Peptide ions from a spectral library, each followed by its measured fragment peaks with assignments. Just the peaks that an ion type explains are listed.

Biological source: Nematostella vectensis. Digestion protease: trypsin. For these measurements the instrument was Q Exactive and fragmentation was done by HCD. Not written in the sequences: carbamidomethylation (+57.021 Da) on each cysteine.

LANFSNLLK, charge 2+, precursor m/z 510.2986
#1 84.08/3 = immonium K-NH3
#2 86.10/100 = immonium L/I
#3 87.06/5 = immonium N
#4 120.08/4 = immonium F
#5 129.10/7 = y1-H2O
#6 130.09/4 = y1-NH3
#7 147.11/6 = y1
#8 157.13/30 = a2
#9 185.13/18 = b2
#10 234.12/4 = internal NF-CO
#11 260.20/3 = y2
#12 262.12/2 = internal NF
#13 299.17/3 = b3
#14 315.17/3 = internal SNL
#15 349.15/2 = internal NFS
#16 574.36/7 = y5
#17 721.42/5 = y6
#18 818.44/2 = y7-NH3
#19 835.47/10 = y7
#20 906.50/5 = y8
Probability: 99%

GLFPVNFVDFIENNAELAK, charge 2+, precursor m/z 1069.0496
#1 147.11/17 = y1
#2 311.17/69 = internal PVN
#3 458.24/43 = internal FPVN
#4 611.32/17 = b6-NH3
#5 759.40/38 = y7
#6 888.44/43 = y8
#7 984.51/17 = y9-NH3
#8 1001.52/35 = y9
#9 1148.59/38 = y10
#10 1263.61/100 = y11
#11 1362.70/71 = y12
#12 1509.76/17 = y13
#13 1623.79/47 = y14
#14 1819.90/30 = y16
Probability: 98%

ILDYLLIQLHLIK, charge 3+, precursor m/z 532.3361
#1 110.07/14 = immonium H
#2 129.10/25 = y1-H2O
#3 130.09/23 = y1-NH3
#4 136.08/80 = immonium Y
#5 147.11/29 = y1
#6 199.18/100 = a2
#7 227.18/44 = b2
#8 229.12/8 = internal LD
#9 249.16/8 = internal YL-CO
#10 251.10/65 = internal DY-CO
#11 251.15/16 = internal LH
#12 260.20/9 = y2
#13 277.15/18 = internal YL
#14 279.10/64 = internal DY
#15 342.20/17 = b3
#16 364.24/13 = internal LHL
#17 392.18/72 = internal LDY
#18 489.33/8 = y8^2+
#19 505.27/28 = b4
#20 510.34/20 = y4
#21 623.42/18 = y5
#22 751.48/26 = y6
#23 864.56/52 = y7
#24 977.65/42 = y8
#25 1090.74/14 = y9
Probability: 99%